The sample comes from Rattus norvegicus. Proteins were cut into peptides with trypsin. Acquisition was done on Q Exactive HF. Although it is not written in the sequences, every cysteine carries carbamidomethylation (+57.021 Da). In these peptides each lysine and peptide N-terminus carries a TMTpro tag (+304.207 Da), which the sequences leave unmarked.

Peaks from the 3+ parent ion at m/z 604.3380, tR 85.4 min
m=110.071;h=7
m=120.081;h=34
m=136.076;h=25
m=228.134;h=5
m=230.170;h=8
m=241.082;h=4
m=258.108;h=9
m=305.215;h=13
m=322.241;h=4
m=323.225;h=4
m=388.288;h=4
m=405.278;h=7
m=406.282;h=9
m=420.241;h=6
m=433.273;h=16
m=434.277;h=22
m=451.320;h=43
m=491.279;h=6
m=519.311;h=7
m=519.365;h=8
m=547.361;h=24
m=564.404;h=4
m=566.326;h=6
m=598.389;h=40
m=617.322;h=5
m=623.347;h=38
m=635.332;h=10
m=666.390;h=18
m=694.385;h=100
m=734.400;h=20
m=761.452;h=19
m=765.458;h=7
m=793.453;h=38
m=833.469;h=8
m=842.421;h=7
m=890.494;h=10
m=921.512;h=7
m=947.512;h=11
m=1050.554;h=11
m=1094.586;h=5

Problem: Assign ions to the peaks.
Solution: y1 +K at 451.32, y2 +F at 598.39, y3 +Y at 761.45, y4 +E at 890.49, b3 +GFG at 566.33, b4 +G at 623.35, b5 +A at 694.39, b6 +V at 793.45, b7 +Q at 921.51, b8 +E at 1050.55, a5 at 666.39, a6 at 765.46, int. VQ at 228.13, int. QE at 258.11, immonium F at 120.08, immonium Y at 136.08, cleaved tag at 305.22

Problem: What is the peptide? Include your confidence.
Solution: GFGGAVQEYFK (very strong)

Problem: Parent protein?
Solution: THUMP domain containing 3 (Thumpd3, A0A8I6A2Z6), residues 288 to 298 (not unique: other genes encoding it, 1).